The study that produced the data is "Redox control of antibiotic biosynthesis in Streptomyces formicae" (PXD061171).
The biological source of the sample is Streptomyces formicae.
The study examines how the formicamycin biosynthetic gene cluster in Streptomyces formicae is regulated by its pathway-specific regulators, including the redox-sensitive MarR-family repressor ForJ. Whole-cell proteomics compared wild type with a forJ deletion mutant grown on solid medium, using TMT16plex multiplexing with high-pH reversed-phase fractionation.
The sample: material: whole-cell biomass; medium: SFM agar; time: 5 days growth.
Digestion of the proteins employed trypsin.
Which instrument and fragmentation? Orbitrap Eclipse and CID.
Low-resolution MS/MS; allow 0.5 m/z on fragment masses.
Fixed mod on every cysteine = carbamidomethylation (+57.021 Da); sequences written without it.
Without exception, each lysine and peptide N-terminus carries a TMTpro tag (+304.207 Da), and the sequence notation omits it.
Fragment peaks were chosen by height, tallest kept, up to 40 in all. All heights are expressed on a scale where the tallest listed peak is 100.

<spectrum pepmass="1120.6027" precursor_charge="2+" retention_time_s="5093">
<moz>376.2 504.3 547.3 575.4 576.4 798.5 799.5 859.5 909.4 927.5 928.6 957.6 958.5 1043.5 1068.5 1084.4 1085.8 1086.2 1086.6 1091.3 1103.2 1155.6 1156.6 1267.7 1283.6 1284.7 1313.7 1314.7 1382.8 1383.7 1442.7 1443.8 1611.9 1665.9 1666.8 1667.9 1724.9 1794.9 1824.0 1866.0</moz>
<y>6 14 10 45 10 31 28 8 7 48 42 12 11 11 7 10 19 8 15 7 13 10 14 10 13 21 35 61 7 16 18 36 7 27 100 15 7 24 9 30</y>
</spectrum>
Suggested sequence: AAGAPWVQLDEPALVQDR 90%
Elemental formula: C94[13C]7H159N25[15N]2O30
Monoisotopic mass: 2239.1922 Da
Share of listed intensity explained: 39%
Backbone bonds with an ion: 8 of 17
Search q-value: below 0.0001
Species: Streptomyces formicae
Measured neutral mass: 2239.191 Da
Order not fixed by the main ion series: A2-G3, P5-W6, L9-D10, P12-R18
Ions assigned: b1+ (376.2), b3+ (504.3), a4+ (547.3), b4+ (575.4), b4+ isotope (576.4), y7+ (798.5), y8-H2O+ (909.4), y8+ (927.5), b7+ (957.6), b8-NH3+ (1068.5), b8+ (1085.8), y10+ (1155.6), y11+ (1283.6), b10+ (1313.7), y12+ (1382.8), b11+ (1442.7), y14+ (1665.9)